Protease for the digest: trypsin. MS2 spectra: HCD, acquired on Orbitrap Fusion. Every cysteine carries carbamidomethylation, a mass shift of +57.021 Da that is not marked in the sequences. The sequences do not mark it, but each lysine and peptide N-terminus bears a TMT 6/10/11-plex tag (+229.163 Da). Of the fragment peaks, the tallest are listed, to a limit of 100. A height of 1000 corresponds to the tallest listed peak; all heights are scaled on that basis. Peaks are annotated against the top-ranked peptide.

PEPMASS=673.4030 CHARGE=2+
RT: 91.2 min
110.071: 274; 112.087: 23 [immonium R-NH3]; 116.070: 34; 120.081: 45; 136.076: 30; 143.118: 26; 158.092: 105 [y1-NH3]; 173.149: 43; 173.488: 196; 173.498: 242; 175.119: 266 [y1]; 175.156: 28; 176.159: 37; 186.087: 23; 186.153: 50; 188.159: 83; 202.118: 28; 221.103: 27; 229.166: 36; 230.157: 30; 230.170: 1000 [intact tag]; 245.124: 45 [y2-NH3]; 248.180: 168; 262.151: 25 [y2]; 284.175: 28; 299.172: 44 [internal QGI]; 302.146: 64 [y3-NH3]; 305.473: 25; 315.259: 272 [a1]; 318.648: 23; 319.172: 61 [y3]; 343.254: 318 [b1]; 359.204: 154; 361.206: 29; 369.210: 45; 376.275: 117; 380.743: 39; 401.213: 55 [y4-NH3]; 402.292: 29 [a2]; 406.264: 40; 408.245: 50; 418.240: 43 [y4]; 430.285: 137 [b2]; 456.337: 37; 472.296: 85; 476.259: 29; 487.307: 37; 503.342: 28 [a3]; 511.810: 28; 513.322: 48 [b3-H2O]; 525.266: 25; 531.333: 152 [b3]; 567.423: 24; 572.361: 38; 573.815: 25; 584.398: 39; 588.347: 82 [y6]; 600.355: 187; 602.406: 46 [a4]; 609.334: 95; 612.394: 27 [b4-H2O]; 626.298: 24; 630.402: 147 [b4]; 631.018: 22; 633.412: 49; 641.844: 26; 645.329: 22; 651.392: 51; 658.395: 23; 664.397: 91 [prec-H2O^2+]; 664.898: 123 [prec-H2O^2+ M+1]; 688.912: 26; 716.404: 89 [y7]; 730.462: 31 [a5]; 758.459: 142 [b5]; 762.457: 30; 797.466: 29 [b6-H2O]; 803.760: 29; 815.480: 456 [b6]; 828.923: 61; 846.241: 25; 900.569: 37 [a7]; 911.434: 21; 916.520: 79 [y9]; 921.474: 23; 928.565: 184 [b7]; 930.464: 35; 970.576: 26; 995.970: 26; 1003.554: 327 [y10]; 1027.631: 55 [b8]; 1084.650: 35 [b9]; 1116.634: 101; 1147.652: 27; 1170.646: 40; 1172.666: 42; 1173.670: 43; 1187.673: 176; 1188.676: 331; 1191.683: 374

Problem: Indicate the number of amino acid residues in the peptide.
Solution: Residue count: 11.

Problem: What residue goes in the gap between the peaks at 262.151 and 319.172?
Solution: The separation is 57.021, consistent with glycine (G) at residue mass 57.021.

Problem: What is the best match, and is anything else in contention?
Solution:
#1 LSTVQGIVGSR: 99%